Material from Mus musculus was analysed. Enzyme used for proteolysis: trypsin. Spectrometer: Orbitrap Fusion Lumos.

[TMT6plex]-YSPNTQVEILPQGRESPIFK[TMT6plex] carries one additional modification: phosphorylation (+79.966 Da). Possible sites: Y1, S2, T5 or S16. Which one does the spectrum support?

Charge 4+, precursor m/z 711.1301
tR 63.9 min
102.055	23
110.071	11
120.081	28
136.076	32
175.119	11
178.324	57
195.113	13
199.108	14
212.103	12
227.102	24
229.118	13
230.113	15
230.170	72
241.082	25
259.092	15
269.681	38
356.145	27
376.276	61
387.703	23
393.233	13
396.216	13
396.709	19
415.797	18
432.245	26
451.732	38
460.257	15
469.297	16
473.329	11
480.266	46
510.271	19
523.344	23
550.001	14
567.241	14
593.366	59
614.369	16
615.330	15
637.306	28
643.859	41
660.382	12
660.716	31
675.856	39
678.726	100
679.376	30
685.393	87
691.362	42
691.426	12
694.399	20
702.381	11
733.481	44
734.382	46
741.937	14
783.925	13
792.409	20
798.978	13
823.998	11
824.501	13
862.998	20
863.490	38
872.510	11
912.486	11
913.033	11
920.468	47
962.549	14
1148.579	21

Supporting ion data: y10++ at 734.382, b6 at 920.468 and b8 at 1148.579. Fit: S16, not T5. Ion(s) b2 at 480.266, y10++ at 734.382 and b6 at 920.468: match for S16, no match for S2. b2 at 480.266, y10++ at 734.382 and b6 at 920.468 can be explained by S16 but not by Y1. S16 bears the modification, and the peptide is [TMT6plex]-YSPNTQVEILPQGRES[Phospho]PIFK[TMT6plex].

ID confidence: 99%
Fragment ions:
y1	376.276
y2	523.344
y4	733.481
y10++	734.382
b1	393.233
b2	480.266
b4	691.362
b5	792.409
b6	920.468
b8	1148.579
y10-H3PO4++	685.393
y11-H3PO4++	741.937
y13-H3PO4++	862.998
immonium E	102.055
immonium F	120.081
immonium Y	136.076
intact tag	230.170